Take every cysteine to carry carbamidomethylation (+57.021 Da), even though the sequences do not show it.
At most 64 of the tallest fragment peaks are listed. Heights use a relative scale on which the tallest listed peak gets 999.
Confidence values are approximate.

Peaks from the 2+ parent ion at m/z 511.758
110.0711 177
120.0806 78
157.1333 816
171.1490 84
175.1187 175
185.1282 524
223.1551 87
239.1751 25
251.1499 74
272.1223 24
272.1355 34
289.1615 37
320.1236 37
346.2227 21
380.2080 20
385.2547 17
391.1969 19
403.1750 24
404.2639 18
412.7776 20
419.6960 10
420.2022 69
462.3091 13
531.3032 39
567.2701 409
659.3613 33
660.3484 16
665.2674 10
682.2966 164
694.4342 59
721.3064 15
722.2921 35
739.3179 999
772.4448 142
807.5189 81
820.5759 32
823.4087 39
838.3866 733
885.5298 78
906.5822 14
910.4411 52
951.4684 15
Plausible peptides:
#1 ALVGDFMNR | very strong
Modified residues: none | Species: Homo sapiens
Ion assignments:
  739.32 y6
  157.13 a2
  838.39 y7
  185.13 b2
  567.27 y4
  175.12 y1
  682.30 y5
  120.08 imm F
  420.20 y3
  320.12 internal-GDF
  289.16 y2
  722.29 y6-NH3
  272.14 y2-NH3
  403.18 y3-NH3
  272.12 internal-VGD
  721.31 y6-H2O
  951.47 y8
  419.70 y7^2+
  665.27 y5-NH3

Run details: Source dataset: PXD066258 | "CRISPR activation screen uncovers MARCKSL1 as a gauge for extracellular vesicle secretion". Material from Homo sapiens was analysed. The proteins had been digested by trypsin. Fragmentation was done with HCD.